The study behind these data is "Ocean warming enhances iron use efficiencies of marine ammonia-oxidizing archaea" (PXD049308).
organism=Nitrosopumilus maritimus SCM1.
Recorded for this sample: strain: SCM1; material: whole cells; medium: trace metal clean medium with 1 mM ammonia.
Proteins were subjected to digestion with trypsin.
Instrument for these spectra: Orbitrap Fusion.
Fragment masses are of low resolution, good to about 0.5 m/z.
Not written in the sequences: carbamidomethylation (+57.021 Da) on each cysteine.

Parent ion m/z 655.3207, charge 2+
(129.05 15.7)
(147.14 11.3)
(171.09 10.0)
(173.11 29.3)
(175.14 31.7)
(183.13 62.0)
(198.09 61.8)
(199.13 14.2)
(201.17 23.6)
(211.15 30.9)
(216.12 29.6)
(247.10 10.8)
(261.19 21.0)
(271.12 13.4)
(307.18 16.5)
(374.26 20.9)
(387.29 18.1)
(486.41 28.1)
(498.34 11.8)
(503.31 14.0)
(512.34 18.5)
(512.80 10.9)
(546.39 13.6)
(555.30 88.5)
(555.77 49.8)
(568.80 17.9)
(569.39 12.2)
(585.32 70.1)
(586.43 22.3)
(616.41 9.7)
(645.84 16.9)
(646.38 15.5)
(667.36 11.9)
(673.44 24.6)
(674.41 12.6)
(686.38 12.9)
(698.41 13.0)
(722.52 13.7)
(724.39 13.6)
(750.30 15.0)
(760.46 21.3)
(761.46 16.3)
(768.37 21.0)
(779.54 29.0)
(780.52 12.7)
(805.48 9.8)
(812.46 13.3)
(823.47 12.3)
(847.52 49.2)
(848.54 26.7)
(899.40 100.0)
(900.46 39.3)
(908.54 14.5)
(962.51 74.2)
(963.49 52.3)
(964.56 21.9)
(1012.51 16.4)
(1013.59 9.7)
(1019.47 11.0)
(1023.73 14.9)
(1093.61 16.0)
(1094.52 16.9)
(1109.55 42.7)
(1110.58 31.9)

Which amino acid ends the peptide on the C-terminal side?
Lysine [K].

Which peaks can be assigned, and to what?
899.40 y7
555.30 y9(2+)
183.13 b2-18
1109.55 y9
900.46 y7 13C
1110.58 y9 13C
173.11 a2
201.17 b2
768.37 y6
307.18 y2
1012.51 y8
129.05 y1-18
646.38 parent-18(2+)
667.36 y5
147.14 y1
1013.59 y8 13C

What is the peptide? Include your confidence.
VTPIMTCTVCK
Conf.: 99%
Competing matches: none close

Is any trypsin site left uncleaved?
Count: 0.

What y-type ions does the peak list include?
y1, y2, y5, y6, y7, y8 and y9.

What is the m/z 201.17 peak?
At m/z 201.17 the ion is b2, which denotes the first 2 residues (VT), charge 1+.

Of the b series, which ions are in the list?
b2.